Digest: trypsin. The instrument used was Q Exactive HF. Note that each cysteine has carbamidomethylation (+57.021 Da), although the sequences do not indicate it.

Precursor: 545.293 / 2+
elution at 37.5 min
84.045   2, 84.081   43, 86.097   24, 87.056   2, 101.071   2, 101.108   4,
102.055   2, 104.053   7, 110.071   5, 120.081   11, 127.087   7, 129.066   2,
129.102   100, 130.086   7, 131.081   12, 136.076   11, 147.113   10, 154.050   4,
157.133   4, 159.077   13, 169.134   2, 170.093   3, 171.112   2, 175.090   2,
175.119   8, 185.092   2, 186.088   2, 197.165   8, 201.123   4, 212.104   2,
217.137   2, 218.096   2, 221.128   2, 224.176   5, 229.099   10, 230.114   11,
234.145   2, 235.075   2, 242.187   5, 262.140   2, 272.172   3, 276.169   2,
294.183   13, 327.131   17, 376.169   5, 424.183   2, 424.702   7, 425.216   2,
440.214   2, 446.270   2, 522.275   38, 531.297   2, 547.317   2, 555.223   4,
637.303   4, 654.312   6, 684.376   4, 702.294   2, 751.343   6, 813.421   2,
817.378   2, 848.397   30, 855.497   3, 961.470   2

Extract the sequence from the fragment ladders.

Precursor: m/z 545.293; charge: 2+; neutral mass: 1088.571 Da.

y series read C-terminus first; origin at water plus a proton (19.018):
y1 147.113: +128.095 = K
y2 294.183: +147.070 = F
y3 425.216: +131.033 = M
y4 522.275: +97.059 = P
y5 637.303: +115.028 = D
y6 751.343: +114.040 = N
y7 848.397: +97.054 = P
y8 961.470: +113.073 = L/I
How far from the last y ion to MH+? 128.11 = K

Spectrum assigned to KLPNDPMFK (calc. 1088.569 Da). The mass differences alone cannot distinguish L from I.

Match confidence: 99%
Assigned peaks: imm. K-NH3 at 84.08; imm. L/I at 86.10; imm. N at 87.06; a1 at 101.11; imm. M at 104.05; imm. F at 120.08; y1-H2O at 129.10; y1-NH3 at 130.09; y1 at 147.11; b2-H2O at 224.18; b2 at 242.19; y2-H2O at 276.17; y2 at 294.18; internal PND at 327.13; y6(2+) at 376.17; internal PNDP at 424.18; y7(2+) at 424.70; y3 at 425.22; internal LPND at 440.21; y4 at 522.28; internal PNDPM at 555.22; y5 at 637.30; internal PNDPMF at 702.29; y6 at 751.34; y7 at 848.40; y8 at 961.47